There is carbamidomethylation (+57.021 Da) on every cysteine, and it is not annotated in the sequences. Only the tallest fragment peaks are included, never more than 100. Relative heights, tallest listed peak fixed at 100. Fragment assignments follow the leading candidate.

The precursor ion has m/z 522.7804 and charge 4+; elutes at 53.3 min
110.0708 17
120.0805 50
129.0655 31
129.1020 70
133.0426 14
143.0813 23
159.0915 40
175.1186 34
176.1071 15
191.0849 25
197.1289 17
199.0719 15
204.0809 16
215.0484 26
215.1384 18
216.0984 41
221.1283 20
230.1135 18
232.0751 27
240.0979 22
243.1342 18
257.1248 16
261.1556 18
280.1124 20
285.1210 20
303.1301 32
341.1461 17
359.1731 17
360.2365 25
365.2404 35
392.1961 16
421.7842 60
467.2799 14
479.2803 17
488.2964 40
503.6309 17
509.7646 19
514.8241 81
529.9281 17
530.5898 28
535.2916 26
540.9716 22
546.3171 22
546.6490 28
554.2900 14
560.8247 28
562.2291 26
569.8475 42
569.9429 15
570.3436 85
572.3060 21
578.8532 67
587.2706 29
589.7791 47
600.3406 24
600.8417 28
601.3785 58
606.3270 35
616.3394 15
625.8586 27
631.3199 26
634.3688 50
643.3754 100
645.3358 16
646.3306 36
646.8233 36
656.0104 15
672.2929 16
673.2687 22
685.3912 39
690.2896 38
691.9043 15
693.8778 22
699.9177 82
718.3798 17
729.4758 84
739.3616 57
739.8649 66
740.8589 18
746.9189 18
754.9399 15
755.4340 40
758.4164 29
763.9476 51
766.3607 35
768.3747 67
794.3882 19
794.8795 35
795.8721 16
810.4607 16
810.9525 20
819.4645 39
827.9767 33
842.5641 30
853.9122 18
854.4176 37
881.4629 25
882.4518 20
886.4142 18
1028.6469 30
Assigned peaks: y1 +R = 175.1186, y3 +KG = 360.2365, y4 +Q = 488.2964, y5 +I = 601.3785, y6 +K = 729.4758, y6^2+ = 365.2404, y7 +I = 842.5641, y7^2+ = 421.7842, y8 +W = 1028.6469, y8^2+ = 514.8241, y9^2+ +Q = 578.8532, y10^2+ +E = 643.3754, y11^2+ +L = 699.9177, y12^2+ +Q = 763.9476, y13^2+ +Q = 827.9767, b2 +TN = 216.0984, b3 +S = 303.1301, b5 +MQ = 562.2291, b6 +Q = 690.2896, y9-NH3^2+ = 570.3436, y10-H2O^2+ = 634.3688, y12-H2O^2+ = 754.9399, y12-NH3^2+ = 755.4340, y13-NH3^2+ = 819.4645, b2-NH3 = 199.0719, b3-H2O = 285.1210, b6-NH3 = 673.2687, LE-CO internal = 215.1384, LE internal = 243.1342, QQ internal = 257.1248, Imm-W = 159.0915
Proposed peptide: TNSMQQLEQWIKIQKGR [0.99]
Modifications: none | Intensity explained: 43% | Bonds covered: 14 of 16 | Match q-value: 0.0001 | Protein: Pleckstrin homology domain-containing family A member 5 (PLEKHA5, Q9HAU0) | Order taken from the database: T1-N2, K15-G16

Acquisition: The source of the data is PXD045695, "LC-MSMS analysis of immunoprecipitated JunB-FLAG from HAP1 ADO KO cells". Organism of origin: Homo sapiens. The study asks whether N-terminal cysteine proteins are acetylated by NatA or oxidised by the oxygen-sensing enzyme ADO. Here, FLAG-tagged JunB was immunoprecipitated from ADO knockout HAP1 cells treated with control siRNA or siRNA against NAA10 or NAA20, with two biological replicates each. The JunB N-terminal acetylation status was then determined by LC-MS/MS. The sample: strain: HAP1; material: cells; genotype: ADO knockout, transfected with JUNB-FLAG plasmid; health: chronic myelogenous leukemia derived cell line; treatment: non-targeting control siRNA; dose: 25 nM siRNA; medium: IMDM; extract: JUNB-FLAG immunoprecipitation (Flag-Trap), Arg-C digest. Setup: Orbitrap Eclipse, HCD.